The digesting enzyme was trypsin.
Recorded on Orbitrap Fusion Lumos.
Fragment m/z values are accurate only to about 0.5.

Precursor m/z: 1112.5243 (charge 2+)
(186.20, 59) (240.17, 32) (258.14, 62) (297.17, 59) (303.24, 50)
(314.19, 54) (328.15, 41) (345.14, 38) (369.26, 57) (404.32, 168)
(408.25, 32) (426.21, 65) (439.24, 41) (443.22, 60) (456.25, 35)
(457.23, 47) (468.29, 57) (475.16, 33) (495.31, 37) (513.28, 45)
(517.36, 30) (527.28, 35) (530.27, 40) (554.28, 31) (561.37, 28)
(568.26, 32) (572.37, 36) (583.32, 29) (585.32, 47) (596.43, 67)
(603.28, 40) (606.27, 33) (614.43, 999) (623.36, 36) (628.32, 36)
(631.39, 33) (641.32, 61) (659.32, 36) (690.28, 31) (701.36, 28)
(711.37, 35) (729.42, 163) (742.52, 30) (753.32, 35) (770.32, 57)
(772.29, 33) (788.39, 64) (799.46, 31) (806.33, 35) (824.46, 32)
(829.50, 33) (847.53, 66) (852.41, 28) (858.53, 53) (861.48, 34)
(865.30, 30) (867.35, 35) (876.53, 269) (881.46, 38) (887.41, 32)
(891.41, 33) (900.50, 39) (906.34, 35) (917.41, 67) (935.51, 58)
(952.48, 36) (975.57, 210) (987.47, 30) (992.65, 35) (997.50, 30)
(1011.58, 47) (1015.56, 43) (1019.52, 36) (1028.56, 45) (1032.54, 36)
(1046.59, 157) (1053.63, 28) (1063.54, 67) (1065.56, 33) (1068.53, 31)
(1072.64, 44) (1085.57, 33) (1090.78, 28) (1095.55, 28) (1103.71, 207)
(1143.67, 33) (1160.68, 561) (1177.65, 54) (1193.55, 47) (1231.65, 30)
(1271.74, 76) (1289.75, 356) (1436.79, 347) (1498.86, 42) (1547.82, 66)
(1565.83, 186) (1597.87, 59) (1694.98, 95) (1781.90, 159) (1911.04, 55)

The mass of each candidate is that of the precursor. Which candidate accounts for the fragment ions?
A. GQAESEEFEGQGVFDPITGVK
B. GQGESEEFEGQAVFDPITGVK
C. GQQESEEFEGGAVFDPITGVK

C = GQQESEEFEGGAVFDPITGVK. Ion matches (b and y): 11 for A, 11 for B and 26 for C.

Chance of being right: 0.99
Assignments:
- 614.43: y6
- 1160.68: y12
- 1289.75: y13
- 1436.79: y14
- 876.53: y8
- 975.57: y9
- 1565.83: y15
- 404.32: y4
- 729.42: y7
- 1781.90: y17
- 1046.59: y10
- 1694.98: y16
- 1271.74: y13-H2O
- 596.43: y6-H2O
- 917.41: b8-H2O
- 1547.82: y15-H2O
- 426.21: b4-NH3
- 788.39: b7
- 641.32: b6-H2O
- 443.22: b4
- 297.17: b3-NH3
- 186.20: b2
- 935.51: b8
- 770.32: b7-H2O
- 1911.04: y18
- 314.19: b3
- 858.53: y8-H2O
- 303.24: y3
- 1028.56: y10-H2O
- 513.28: b5-NH3
- 530.27: b5
- 659.32: b6
- 711.37: y7-H2O
- 1085.57: y11-H2O
- 631.39: a6
- 1143.67: y12-NH3
- 517.36: y5